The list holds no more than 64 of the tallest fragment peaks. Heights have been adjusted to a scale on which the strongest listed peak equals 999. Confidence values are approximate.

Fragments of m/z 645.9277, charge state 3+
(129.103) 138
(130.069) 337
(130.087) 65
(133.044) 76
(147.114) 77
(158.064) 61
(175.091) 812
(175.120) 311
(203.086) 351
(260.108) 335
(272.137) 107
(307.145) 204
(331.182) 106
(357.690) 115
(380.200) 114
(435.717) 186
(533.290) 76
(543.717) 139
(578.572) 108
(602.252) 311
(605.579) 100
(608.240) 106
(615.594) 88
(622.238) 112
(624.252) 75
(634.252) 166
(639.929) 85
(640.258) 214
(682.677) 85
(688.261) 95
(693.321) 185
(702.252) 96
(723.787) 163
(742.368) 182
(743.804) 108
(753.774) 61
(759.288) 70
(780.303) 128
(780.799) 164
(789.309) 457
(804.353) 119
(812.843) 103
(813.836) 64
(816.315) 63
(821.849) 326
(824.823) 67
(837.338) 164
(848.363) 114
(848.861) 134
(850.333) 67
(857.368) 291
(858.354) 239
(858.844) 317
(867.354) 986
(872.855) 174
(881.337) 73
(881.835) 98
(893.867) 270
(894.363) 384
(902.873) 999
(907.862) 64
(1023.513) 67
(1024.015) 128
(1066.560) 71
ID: MAGVMAQC(cam)GGLEC(cam)MLNR with a calcium ion in place of two protons (+37.947 Da); the site is not settled, high, 90%
Ion assignments: 902.873 y16++; 867.354 y15++; 175.091 a2+; 789.309 y13++; 894.363 y16-NH3++; 203.086 b2+; 260.108 b3+; 858.844 y15-NH3++; 602.252 y16+++; 175.120 y1+; 893.867 y16-H2O++; 858.354 y15-H2O++; 640.258 prec-NH3+++; 693.321 y5+; 780.799 y13-NH3++; 723.787 y12++; 780.303 y13-H2O++; 578.572 y15+++; 272.137 y2-NH3+; 639.929 prec-H2O+++; 133.044 immonium C(cam); 533.290 y4+

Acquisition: The proteins were cleaved with trypsin. Mass spectrometer Orbitrap Exploris 480, fragmentation HCD.